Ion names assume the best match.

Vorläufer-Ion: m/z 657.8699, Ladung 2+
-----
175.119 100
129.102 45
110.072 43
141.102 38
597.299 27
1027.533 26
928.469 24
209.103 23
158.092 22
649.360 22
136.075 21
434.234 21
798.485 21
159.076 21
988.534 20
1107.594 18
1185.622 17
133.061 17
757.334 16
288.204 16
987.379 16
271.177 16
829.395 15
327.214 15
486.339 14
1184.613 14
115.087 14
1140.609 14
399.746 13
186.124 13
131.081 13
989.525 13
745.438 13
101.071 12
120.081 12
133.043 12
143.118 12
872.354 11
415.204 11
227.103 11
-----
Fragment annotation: 175.119 [y1] | 288.204 [y2] | 486.339 [y4] | 745.438 [y6] | 988.534 [y8] | 327.214 [b3] | 829.395 [b7] | 415.204 [b7++] | 928.469 [b8] | 1027.533 [b9] | 1140.609 [b10] | 158.092 [y1-NH3] | 271.177 [y2-NH3] | 1184.613 [y10-NH3] | 143.118 [a2] | 649.360 [precursor-NH3++] | 133.043 [immonium C(cam)] | 1185.622 [y10-NH3 isotope]
Proposed peptide: IGRNEC[+57.0215]VVVIR
Conf.: almost certain, 99%
Molecular formula: C55H99N19O16S
Measured neutral mass: 1313.725 Da
Order not fixed by the main ion series: I1-R3, N4-E5, C6-V7

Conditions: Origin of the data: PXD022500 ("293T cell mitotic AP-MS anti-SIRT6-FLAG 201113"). organism=Homo sapiens. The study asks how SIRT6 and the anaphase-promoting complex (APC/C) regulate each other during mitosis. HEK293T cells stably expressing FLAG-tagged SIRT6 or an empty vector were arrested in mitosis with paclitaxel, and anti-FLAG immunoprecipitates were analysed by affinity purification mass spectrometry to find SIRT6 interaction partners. Conditions of this sample: strain: HEK293T; material: cells; treatment: paclitaxel (mitotic arrest); time: mitosis; medium: DMEM with 10% fetal bovine serum; extract: anti-FLAG immunoprecipitation, in-gel digest. The protease used was trypsin. Instrument: Q Exactive HF, HCD.